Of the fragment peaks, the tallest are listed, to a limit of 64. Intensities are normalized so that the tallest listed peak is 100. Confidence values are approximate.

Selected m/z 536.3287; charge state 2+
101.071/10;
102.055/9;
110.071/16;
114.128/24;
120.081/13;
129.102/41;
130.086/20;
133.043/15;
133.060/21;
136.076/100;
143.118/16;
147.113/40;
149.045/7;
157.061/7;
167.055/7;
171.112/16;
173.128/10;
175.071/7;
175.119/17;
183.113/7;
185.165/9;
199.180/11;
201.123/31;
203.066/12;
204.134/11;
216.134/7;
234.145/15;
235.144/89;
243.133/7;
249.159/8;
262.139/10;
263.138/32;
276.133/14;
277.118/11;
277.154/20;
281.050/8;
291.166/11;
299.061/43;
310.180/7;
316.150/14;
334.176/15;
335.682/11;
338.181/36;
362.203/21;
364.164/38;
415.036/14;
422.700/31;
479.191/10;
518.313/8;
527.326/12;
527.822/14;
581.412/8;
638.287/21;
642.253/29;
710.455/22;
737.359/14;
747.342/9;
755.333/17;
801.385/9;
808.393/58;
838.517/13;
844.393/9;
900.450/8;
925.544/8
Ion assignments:
mz,ion
102.055,imm(E)
129.102,y1-H2O
130.086,y1-NH3
147.113,y1
216.134,y2-H2O
234.145,y2
291.166,y3
362.203,y4
527.326,prec-H2O^2
527.822,prec-H2O^2 13C
581.412,b5
710.455,b6
838.517,b8
925.544,b9
Rank 1: RLVIVEAGSK
Chance of being right: 0.99
PTMs: none | Molecular formula: C47H86N14O14 | Calculated mass: 1070.6448 Da | Precursor error: -1.8 ppm | Share of listed intensity explained: 20% | Cleavages seen: 5 of 9 | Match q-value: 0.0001 | Order not shown by the fragments: R1-V5
Probably mixed in: SDIIYDC[+57.0215]GK/2 at m/z 535.74, with b2 203.066, y2 204.134, b3 316.150, y3 364.164, y4 479.191, y5 642.253, y6 755.333

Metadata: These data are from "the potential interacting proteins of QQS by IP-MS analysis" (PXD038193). Organism(s): Arabidopsis thaliana. Experimental condition: material: anthers; time: flower stage 12-15; genotype: QQS overexpression (35S:QQS-GFP); extract: anti-GFP immunoprecipitation. Protein digestion was performed with trypsin. These are HCD spectra acquired on LTQ.